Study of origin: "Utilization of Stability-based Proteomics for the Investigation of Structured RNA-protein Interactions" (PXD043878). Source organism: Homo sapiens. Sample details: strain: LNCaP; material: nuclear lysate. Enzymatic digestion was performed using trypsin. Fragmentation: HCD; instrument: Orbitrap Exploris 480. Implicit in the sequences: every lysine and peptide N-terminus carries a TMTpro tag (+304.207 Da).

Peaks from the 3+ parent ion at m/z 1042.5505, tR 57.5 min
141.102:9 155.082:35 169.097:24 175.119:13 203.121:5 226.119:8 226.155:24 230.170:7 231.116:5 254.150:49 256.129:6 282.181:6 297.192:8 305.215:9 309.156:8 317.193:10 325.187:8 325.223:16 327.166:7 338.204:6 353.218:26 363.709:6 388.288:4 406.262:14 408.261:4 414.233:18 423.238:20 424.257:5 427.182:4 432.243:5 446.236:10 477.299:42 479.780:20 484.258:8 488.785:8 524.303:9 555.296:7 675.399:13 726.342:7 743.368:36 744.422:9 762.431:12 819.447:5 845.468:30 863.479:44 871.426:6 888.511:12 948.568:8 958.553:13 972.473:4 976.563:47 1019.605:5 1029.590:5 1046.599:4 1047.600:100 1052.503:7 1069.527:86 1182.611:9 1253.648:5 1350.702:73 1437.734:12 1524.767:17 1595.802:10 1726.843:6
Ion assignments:
y1: 175.12
y3: 317.19
y4: 446.24
y7: 743.37
y8: 871.43
y9: 972.47
y10: 1069.53
y11: 1182.61
y12: 1253.65
y13: 1350.70
y14: 1437.73
y15: 1524.77
y16: 1595.80
y17: 1726.84
b1: 406.26
b2: 477.30
b4: 675.40
b5: 762.43
b6: 863.48
b7: 976.56
b8: 1047.60
y7-NH3: 726.34
y10-NH3: 1052.50
b5-H2O: 744.42
b6-H2O: 845.47
b7-H2O: 958.55
b8-H2O: 1029.59
a7: 948.57
a8: 1019.61
internal-AP-CO: 141.10
internal-PG: 155.08
internal-AP: 169.10
internal-VM-CO: 203.12
internal-QP: 226.12
internal-VM: 231.12
internal-PGV: 254.15
internal-SPA: 256.13
internal-IAP: 282.18
internal-PTQ-H2O: 309.16
internal-APGV: 325.19
internal-PTQ: 327.17
internal-PGVV: 353.22
internal-PAEE: 427.18
internal-PGVVM: 484.26
internal-PGVVMA: 555.30
cleaved tag: 305.22
Match: TAPTSTIAPGVVMASSPALPTQPAEEAAR (prob. 0.99)
Chemical formula: C129[13C]7H226N34[15N]2O45S
Precursor mass error: -3.3 ppm
Share of listed intensity explained: 83%
Backbone bonds with an ion: 21 of 28
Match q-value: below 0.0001
Precursor neutral mass: 3124.630 Da
Order not fixed by the main ion series: P3-T4, P9-V12, P23-E25